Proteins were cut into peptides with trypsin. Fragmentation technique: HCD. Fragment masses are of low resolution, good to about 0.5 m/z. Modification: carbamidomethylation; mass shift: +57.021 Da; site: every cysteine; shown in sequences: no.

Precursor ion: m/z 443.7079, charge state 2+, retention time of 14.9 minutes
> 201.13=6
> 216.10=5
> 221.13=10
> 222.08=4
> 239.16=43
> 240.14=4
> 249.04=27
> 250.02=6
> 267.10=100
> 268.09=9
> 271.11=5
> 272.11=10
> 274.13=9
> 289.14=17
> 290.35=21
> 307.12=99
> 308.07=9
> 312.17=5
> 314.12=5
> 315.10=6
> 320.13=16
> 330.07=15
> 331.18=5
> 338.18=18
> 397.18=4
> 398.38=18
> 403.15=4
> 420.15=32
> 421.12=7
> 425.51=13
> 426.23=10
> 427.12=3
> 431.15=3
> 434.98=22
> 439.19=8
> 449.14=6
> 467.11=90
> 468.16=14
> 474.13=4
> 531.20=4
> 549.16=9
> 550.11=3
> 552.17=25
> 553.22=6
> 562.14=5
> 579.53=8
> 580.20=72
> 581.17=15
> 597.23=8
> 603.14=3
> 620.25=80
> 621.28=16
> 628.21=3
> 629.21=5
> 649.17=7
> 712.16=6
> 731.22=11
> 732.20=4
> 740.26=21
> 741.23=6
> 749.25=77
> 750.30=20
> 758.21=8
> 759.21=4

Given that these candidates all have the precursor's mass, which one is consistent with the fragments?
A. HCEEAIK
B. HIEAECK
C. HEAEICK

Answer: C
Number of matched b and y ions: 5 for A, 5 for B and 11 for C.

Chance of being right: 99%
Fragment assignments: 307.12 (y2); 420.15 (y3); 549.16 (y4); 620.25 (y5); 749.25 (y6); 267.10 (b2); 338.18 (b3); 467.11 (b4); 580.20 (b5); 740.26 (b6); 289.14 (y2-H2O); 403.15 (y3-NH3); 531.20 (y4-H2O); 249.04 (b2-H2O); 320.13 (b3-H2O); 449.14 (b4-H2O); 562.14 (b5-H2O); 239.16 (a2); 439.19 (a4); 552.17 (a5); 421.12 (y3+i); 468.16 (b4+i); 550.11 (y4+i); 581.17 (b5+i); 621.28 (y5+i); 741.23 (b6+i); 750.30 (y6+i)